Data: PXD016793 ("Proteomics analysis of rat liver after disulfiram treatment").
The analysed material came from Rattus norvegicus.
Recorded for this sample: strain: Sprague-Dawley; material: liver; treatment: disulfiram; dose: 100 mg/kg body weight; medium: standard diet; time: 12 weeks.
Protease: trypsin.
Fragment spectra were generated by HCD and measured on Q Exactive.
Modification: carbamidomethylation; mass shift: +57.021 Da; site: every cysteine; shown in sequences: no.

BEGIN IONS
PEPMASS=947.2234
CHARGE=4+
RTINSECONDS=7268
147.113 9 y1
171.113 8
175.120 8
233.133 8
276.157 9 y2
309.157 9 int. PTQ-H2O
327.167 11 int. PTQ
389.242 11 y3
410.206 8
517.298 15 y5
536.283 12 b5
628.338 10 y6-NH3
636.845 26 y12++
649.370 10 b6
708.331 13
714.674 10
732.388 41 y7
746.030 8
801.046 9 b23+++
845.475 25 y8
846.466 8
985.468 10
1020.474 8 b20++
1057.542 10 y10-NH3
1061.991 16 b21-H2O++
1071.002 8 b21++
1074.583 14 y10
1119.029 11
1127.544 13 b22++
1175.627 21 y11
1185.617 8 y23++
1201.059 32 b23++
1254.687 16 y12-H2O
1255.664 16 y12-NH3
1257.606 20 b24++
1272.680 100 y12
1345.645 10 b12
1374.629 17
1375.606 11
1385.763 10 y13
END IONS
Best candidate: (+27.99)-VISHAISEHVEDAGVHSGDATLM(+15.99)LPTQTISQGAIEK
Reliability: 0.20
Not ruled out: VIS(+27.99)HAISEHVEDAGVHSGDATLM(+15.99)LPTQTISQGAIEK (confidence 0.15)